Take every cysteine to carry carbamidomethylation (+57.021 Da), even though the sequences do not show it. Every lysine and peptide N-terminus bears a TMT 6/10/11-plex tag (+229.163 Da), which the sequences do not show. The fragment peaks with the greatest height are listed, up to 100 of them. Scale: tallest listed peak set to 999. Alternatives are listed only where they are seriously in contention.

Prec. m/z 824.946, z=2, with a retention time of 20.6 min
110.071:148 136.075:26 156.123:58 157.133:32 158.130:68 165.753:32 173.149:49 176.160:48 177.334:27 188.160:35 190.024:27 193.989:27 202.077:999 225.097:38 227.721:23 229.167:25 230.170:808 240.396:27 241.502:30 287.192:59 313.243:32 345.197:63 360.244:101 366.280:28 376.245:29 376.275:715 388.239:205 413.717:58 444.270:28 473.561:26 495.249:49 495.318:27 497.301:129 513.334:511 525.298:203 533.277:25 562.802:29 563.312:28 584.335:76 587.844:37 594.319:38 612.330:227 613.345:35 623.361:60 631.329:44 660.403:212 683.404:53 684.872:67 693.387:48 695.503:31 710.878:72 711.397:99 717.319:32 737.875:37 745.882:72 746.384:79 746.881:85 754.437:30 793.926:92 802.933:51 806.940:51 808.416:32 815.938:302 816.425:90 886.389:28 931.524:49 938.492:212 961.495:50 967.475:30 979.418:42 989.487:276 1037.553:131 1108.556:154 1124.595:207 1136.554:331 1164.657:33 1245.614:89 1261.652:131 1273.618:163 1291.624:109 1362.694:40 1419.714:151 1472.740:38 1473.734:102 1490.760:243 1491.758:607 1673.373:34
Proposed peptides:
1. GTHSVDYFHK	99%
Bonds covered: 9 of 9
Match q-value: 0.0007
Observed mass: 1647.877 Da
Explained peaks: {"intact tag": 230.170, "y1": 376.275, "y2": 513.334, "b8": 1136.554, "p-H2O++": 815.938, "b7": 989.487, "b4": 612.330, "y3": 660.403, "y5": 938.492, "y7": 1124.595, "b2": 388.239, "b3": 525.298, "b9": 1273.618, "a8": 1108.556, "H immonium": 110.071, "y6": 1037.553, "y8": 1261.652, "a3": 497.301, "a2": 360.244, "b5": 711.397, "p-NH3++": 816.425, "a9": 1245.614, "a4": 584.335, "b1": 287.192, "b6++": 413.717, "a5": 683.404, "a7": 961.495, "b7++": 495.249, "b5-H2O": 693.387, "y8++": 631.329, "y9": 1362.694, "b4-H2O": 594.319, "internal HS": 225.097, "b6-H2O": 808.416, "y7++": 562.802, "Y immonium": 136.075}

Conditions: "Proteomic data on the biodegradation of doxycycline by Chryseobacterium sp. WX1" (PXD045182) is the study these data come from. Sample source (organism): Chryseobacterium sp. P567. The protein sample was treated with trypsin for digestion. Instrument = Orbitrap Exploris 480; fragmentation = HCD.